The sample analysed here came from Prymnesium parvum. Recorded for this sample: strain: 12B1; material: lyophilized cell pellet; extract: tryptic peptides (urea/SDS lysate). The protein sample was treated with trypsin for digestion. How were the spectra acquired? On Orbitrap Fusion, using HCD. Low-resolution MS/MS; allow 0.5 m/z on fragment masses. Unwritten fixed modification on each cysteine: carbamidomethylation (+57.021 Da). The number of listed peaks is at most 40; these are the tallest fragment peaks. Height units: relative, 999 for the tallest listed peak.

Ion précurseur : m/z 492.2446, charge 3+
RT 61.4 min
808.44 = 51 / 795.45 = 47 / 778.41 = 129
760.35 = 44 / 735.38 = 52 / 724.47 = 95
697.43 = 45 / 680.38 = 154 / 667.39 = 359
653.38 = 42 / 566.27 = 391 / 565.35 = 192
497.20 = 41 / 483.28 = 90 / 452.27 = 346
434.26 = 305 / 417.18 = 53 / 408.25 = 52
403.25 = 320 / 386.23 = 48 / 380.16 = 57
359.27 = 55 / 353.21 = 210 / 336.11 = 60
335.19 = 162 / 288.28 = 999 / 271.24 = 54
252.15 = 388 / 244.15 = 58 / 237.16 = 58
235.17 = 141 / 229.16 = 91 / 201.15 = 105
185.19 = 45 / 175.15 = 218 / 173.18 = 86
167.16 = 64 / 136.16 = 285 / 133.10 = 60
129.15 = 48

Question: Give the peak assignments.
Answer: {"y1 +R": 175.15, "y2 +L": 288.28, "y3 +D": 403.25, "y4 +Y": 566.27, "y5 +T": 667.39, "y6 +Q": 795.45, "b2 +NH": 252.15, "b3 +T": 353.21, "b4 +V": 452.27, "b5 +L": 565.35, "b6 +D": 680.38, "b7 +Q": 808.44, "y2-NH3": 271.24, "y3-NH3": 386.23, "y6-NH3": 778.41, "b2-NH3": 235.17, "b3-H2O": 335.19, "b4-H2O": 434.26, "Imm-Y": 136.16}

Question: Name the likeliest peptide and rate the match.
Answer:
* NHTVLDQTYDLR, probability 99%

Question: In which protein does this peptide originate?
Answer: glutathione transferase (AB1Y20_009985, A0AB34K642), residues 96 to 107 (other genes whose proteins hold it: 1).

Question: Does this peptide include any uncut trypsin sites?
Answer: Count: 0.